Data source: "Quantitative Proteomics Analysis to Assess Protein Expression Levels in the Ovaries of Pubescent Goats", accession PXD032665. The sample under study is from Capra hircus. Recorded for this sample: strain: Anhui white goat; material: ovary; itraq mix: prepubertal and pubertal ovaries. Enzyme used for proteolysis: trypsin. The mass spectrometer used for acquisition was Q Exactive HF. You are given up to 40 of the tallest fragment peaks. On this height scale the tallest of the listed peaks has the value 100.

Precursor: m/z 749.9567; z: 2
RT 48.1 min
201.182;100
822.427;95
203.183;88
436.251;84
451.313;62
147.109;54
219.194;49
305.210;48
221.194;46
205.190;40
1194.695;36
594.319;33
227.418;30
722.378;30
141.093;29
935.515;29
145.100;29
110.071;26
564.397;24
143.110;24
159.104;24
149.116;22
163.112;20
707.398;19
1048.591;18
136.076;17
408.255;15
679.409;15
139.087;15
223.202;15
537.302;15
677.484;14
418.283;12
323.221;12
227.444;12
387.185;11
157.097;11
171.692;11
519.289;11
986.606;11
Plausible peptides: {"[iTRAQ8plex]-MTGLDLLK[iTRAQ8plex]": 0.99}
Mods: an iTRAQ 8-plex tag on the N-terminus and an iTRAQ 8-plex tag on K8
Formula: C53[13C]14H119N15[15N]2O18S
Calculated monoisotopic mass: 1497.9050 Da
Error: -4.1 ppm
Explained intensity: 39%
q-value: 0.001
Organism: Capra hircus
Observed mass: 1497.899 Da
Order not fixed by the main ion series: none
Peak labels:
305.210,intact tag
387.185,internal TGLD
408.255,a1
436.251,b1
451.313,y1
519.289,b2-H2O
537.302,b2
564.397,y2
594.319,b3
677.484,y3
679.409,a4
707.398,b4
822.427,b5
935.515,b6
1048.591,b7